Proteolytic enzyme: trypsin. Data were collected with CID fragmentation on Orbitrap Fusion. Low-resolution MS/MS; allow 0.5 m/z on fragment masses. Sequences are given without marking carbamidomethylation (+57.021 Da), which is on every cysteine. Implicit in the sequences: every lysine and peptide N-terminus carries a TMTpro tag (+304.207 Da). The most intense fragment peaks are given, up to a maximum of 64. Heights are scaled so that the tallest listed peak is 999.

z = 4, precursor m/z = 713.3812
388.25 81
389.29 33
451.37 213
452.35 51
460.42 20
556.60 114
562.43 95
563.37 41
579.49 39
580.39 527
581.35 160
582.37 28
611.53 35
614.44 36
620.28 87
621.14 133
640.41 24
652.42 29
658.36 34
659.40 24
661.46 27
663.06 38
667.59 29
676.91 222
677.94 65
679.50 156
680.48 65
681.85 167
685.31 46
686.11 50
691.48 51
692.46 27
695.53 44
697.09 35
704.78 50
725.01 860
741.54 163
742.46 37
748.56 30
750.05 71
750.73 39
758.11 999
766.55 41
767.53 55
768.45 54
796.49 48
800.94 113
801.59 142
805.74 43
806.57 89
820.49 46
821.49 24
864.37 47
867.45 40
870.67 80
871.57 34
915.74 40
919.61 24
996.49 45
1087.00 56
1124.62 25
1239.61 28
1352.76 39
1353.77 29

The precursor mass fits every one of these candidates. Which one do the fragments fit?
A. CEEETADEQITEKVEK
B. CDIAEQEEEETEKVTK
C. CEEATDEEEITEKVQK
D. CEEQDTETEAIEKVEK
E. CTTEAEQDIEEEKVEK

E, i.e. CTTEAEQDIEEEKVEK.

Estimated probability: 0.99
Peak assignments:
y1	451.37
y2	580.39
y3	679.50
y4 2+	556.60
y5 2+	621.14
y8 2+	806.57
b4	796.49
b5	867.45
b6	996.49
b7	1124.62
b8	1239.61
b8 2+	620.28
b9 2+	676.91
b10 2+	741.54
b12 2+	870.67
y2-H2O	562.43
y3-H2O	661.46
y1 isotope	452.35
y2 isotope	581.35
y3 isotope	680.48